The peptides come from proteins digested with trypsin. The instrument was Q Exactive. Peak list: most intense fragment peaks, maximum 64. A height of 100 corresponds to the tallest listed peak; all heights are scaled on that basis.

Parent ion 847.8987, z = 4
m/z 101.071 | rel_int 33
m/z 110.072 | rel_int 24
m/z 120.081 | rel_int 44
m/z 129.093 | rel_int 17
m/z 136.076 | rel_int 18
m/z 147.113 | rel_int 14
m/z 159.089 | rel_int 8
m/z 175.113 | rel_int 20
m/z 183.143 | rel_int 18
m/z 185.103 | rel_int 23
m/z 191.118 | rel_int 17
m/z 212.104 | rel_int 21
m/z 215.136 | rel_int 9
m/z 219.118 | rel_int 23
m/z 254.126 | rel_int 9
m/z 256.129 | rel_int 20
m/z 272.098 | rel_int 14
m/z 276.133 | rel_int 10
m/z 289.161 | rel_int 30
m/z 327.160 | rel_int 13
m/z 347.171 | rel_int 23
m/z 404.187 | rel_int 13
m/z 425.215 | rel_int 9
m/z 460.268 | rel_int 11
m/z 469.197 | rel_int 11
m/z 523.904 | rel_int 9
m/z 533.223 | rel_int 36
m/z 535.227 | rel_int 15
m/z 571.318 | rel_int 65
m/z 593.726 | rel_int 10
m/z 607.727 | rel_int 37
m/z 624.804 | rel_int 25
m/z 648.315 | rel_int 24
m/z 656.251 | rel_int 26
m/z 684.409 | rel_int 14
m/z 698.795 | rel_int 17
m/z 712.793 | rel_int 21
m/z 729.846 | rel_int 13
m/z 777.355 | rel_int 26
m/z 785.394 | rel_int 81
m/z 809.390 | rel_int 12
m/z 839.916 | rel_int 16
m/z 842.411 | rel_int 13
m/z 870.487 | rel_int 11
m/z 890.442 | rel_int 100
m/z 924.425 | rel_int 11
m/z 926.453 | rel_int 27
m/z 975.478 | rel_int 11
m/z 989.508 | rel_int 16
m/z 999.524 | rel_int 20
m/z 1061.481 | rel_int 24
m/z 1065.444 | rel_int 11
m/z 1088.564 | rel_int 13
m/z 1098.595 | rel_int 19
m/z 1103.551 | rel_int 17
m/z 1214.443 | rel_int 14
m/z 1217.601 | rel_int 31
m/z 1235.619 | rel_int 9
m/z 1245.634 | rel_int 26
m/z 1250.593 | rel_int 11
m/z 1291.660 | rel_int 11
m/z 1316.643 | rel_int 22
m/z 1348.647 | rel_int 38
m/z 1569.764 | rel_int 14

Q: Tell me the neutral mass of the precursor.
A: Applying (m/z − 1.00728) × 4 yields 3387.566 Da.

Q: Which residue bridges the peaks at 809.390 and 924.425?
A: Gap: 115.035 | Match: aspartate (D) | Residue mass: 115.027

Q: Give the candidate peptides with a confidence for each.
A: HSTVHMDEQC(mmts)PLLAPNPGVAAIHDYADWVR (near certain)

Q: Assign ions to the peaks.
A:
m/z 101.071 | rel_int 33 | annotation imm Q
m/z 110.072 | rel_int 24 | annotation imm H
m/z 120.081 | rel_int 44 | annotation ?
m/z 129.093 | rel_int 17 | annotation ?
m/z 136.076 | rel_int 18 | annotation imm Y
m/z 147.113 | rel_int 14 | annotation ?
m/z 159.089 | rel_int 8 | annotation ?
m/z 175.113 | rel_int 20 | annotation ?
m/z 183.143 | rel_int 18 | annotation ?
m/z 185.103 | rel_int 23 | annotation ?
m/z 191.118 | rel_int 17 | annotation ?
m/z 212.104 | rel_int 21 | annotation ?
m/z 215.136 | rel_int 9 | annotation ?
m/z 219.118 | rel_int 23 | annotation ?
m/z 254.126 | rel_int 9 | annotation ?
m/z 256.129 | rel_int 20 | annotation ?
m/z 272.098 | rel_int 14 | annotation ?
m/z 276.133 | rel_int 10 | annotation ?
m/z 289.161 | rel_int 30 | annotation ?
m/z 327.160 | rel_int 13 | annotation ?
m/z 347.171 | rel_int 23 | annotation ?
m/z 404.187 | rel_int 13 | annotation ?
m/z 425.215 | rel_int 9 | annotation b_4
m/z 460.268 | rel_int 11 | annotation y_3
m/z 469.197 | rel_int 11 | annotation b_8++
m/z 523.904 | rel_int 9 | annotation ?
m/z 533.223 | rel_int 36 | annotation b_9++
m/z 535.227 | rel_int 15 | annotation ?
m/z 571.318 | rel_int 65 | annotation ?
m/z 593.726 | rel_int 10 | annotation ?
m/z 607.727 | rel_int 37 | annotation b_10++
m/z 624.804 | rel_int 25 | annotation ?
m/z 648.315 | rel_int 24 | annotation ?
m/z 656.251 | rel_int 26 | annotation b_11++
m/z 684.409 | rel_int 14 | annotation ?
m/z 698.795 | rel_int 17 | annotation ?
m/z 712.793 | rel_int 21 | annotation b_12++
m/z 729.846 | rel_int 13 | annotation ?
m/z 777.355 | rel_int 26 | annotation ?
m/z 785.394 | rel_int 81 | annotation y_14++
m/z 809.390 | rel_int 12 | annotation y_6
m/z 839.916 | rel_int 16 | annotation ?
m/z 842.411 | rel_int 13 | annotation y_15++
m/z 870.487 | rel_int 11 | annotation ?
m/z 890.442 | rel_int 100 | annotation ?
m/z 924.425 | rel_int 11 | annotation y_7
m/z 926.453 | rel_int 27 | annotation y_17++
m/z 975.478 | rel_int 11 | annotation ?
m/z 989.508 | rel_int 16 | annotation ?
m/z 999.524 | rel_int 20 | annotation ?
m/z 1061.481 | rel_int 24 | annotation y_8
m/z 1065.444 | rel_int 11 | annotation b_9
m/z 1088.564 | rel_int 13 | annotation ?
m/z 1098.595 | rel_int 19 | annotation ?
m/z 1103.551 | rel_int 17 | annotation ?
m/z 1214.443 | rel_int 14 | annotation b_10
m/z 1217.601 | rel_int 31 | annotation y_22-H2O++
m/z 1235.619 | rel_int 9 | annotation ?
m/z 1245.634 | rel_int 26 | annotation ?
m/z 1250.593 | rel_int 11 | annotation ?
m/z 1291.660 | rel_int 11 | annotation ?
m/z 1316.643 | rel_int 22 | annotation y_11
m/z 1348.647 | rel_int 38 | annotation y_24++
m/z 1569.764 | rel_int 14 | annotation ?

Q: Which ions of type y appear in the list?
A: y3, y6, y7, y8, y11, y14, y15, y17 and y24.

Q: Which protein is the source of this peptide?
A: Nuclear pore complex protein Nup98-Nup96 (NUP98, A0A8V0XI70), residues 1221 to 1250.

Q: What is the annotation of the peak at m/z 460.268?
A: The peak at m/z 460.268 is assigned to y_3, which represents the last 3 residues (WVR), charge 1+.

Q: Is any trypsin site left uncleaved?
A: None present.